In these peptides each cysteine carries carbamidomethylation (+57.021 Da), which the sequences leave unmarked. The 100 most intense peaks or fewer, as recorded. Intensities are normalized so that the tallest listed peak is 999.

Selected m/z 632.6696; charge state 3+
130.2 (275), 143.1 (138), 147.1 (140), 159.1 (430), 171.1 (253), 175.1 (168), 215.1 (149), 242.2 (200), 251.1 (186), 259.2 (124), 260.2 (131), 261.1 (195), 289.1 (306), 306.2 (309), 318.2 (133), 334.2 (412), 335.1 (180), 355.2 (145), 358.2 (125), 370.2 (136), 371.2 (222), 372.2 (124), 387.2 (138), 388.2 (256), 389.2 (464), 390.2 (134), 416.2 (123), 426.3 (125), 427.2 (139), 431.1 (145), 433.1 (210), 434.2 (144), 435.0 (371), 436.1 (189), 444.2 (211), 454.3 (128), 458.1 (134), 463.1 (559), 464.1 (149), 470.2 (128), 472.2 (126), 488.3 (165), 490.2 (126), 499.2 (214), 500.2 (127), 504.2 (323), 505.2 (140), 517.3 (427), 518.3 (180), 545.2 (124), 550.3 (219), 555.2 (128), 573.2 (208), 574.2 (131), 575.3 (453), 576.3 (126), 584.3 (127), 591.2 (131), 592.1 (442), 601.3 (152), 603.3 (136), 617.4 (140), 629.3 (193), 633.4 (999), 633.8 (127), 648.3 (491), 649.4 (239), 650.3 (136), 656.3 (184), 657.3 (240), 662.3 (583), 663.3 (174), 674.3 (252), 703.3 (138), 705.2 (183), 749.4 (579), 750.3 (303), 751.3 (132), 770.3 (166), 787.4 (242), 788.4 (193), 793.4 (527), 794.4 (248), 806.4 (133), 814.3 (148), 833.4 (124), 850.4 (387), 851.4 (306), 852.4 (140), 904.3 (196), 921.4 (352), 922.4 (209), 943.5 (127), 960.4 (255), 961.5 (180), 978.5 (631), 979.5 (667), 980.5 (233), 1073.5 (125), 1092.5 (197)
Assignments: 147.1 = y1 +K | 260.2 = y2 +L | 388.2 = y3 +Q | 517.3 = y4 +E | 259.2 = y4++ | 648.3 = y5 +M | 749.4 = y6 +T | 850.4 = y7 +T | 921.4 = y8 +A | 978.5 = y9 +G | 490.2 = y9++ | 334.2 = b2 +WF | 433.1 = b3 +V | 504.2 = b4 +A | 591.2 = b5 +S | 488.3 = b9++ | 242.2 = y2-H2O | 370.2 = y3-H2O | 833.4 = y7-NH3 | 573.2 = b5-H2O | 674.3 = b6-H2O | 787.4 = b7-H2O | 306.2 = a2 | 159.1 = imm. W | 505.2 = b4 isotope | 518.3 = y4 isotope | 649.4 = y5 isotope | 750.3 = y6 isotope | 922.4 = y8 isotope
Sequences that fit:
  WFVASTIIGATTMEQLK, high, 99%
Modifications: none | Monoisotopic mass: 1894.9863 Da | Precursor mass error: +0.4 ppm | Explained intensity: 34% | Protein's organism: Trichodesmium erythraeum

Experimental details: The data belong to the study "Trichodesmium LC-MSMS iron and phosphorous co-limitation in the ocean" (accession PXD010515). Organism: Trichodesmium erythraeum IMS101. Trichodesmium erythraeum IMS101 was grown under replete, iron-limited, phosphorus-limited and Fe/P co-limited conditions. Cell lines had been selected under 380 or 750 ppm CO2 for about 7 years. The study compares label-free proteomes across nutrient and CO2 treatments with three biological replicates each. Protease for the digest: trypsin. Recorded on Orbitrap Fusion. Fragment m/z values are accurate only to about 0.5.